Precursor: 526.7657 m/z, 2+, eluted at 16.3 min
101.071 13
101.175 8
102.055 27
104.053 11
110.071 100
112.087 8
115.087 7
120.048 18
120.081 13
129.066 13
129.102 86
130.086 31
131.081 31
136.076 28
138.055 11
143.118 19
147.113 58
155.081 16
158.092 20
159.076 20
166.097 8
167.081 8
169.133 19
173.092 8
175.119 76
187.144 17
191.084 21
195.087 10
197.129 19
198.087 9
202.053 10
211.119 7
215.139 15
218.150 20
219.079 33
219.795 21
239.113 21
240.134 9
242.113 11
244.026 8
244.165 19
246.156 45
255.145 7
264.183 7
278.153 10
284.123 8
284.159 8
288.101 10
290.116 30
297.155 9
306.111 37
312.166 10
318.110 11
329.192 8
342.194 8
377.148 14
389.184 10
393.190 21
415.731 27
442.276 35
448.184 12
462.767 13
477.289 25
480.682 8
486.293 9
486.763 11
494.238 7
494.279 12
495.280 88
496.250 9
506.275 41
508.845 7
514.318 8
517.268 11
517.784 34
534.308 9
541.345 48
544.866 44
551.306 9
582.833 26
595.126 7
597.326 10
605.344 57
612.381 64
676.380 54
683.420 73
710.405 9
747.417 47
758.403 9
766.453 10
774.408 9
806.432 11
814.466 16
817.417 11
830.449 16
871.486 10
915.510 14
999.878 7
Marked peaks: 175.119 [y1+] | 393.190 [y3+] | 506.275 [y4+] | 605.344 [y5+] | 676.380 [y6+] | 747.417 [y7+] | 159.076 [b2+] | 306.111 [b3+] | 377.148 [b4+] | 448.184 [b5+] | 158.092 [y1-NH3+] | 329.192 [y3-CH4SO+] | 442.276 [y4-CH4SO+] | 541.345 [y5-CH4SO+] | 612.381 [y6-CH4SO+] | 683.420 [y7-CH4SO+] | 830.449 [y8-CH4SO+] | 242.113 [b3-CH4SO+] | 288.101 [b3-H2O+] | 131.081 [a2+] | 290.116 [int AM[+15.9949]A] | 389.184 [int M[+15.9949]AAV] | 104.053 [imm(M)] | 112.087 [imm(R-NH3)]
Candidate: SAM[+15.9949]AAVLAM[+15.9949]R
Reliability: 99%
Formula: C42H77N13O14S2 | Monoisotopic mass: 1051.5154 Da | Mass error: +1.3 ppm | Explained intensity: 36% | Bond coverage: 7 of 9 | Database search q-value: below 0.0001 | Protein: Protein PML (PML, P29590) | Position in protein: 742-751 | Taxon: Homo sapiens

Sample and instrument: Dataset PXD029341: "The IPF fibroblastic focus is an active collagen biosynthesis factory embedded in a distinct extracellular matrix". Sample from Homo sapiens. The sample: material: lung tissue, laser capture microdissected; clinical group: non-fibrotic control. Proteolysis was carried out with trypsin. Acquisition: HCD on Q Exactive HF.